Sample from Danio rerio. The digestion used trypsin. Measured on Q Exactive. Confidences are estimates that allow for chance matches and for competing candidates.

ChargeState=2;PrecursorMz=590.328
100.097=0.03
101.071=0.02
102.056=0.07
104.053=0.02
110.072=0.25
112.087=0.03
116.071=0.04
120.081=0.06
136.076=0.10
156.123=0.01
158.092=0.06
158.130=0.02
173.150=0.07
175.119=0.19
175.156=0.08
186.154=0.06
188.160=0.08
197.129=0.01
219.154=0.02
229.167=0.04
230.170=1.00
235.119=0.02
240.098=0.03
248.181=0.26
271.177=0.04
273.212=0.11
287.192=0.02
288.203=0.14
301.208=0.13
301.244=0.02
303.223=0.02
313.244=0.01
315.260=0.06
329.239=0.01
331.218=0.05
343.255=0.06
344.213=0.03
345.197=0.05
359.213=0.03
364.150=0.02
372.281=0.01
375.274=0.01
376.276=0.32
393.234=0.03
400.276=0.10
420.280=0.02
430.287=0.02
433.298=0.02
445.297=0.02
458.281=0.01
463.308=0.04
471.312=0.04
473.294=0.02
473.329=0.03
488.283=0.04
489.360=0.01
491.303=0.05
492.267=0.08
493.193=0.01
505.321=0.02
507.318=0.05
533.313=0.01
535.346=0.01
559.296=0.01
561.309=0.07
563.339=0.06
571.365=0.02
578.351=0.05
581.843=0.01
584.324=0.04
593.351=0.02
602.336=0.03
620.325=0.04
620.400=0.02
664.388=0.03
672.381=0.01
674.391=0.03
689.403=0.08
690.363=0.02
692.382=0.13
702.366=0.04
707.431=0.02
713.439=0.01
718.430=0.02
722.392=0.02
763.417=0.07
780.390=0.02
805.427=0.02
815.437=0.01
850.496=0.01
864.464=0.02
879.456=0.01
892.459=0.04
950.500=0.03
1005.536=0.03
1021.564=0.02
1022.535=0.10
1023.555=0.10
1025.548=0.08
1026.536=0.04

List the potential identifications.
(+229.16)-AVYEAELR (prob. 99%)

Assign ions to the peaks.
{"immonium E": 102.06, "immonium R-NH3": 112.09, "immonium Y": 136.08, "y1-NH3+": 158.09, "y1+": 175.12, "cleaved tag": 230.17, "y2-NH3+": 271.18, "a1+": 273.21, "y2+": 288.20, "b1+": 301.21, "internal-YEA": 364.15, "a2+": 372.28, "b2+": 400.28, "y4+": 488.28, "internal-YEAE": 493.19, "a3+": 535.35, "b3+": 563.34, "a4+": 664.39, "b4+": 692.38, "b5+": 763.42, "y6+": 780.39, "a6+": 864.46, "y7+": 879.46, "b6+": 892.46}

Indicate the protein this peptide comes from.
Keratin 4 (krt4, F1QK60), residues 249 to 256.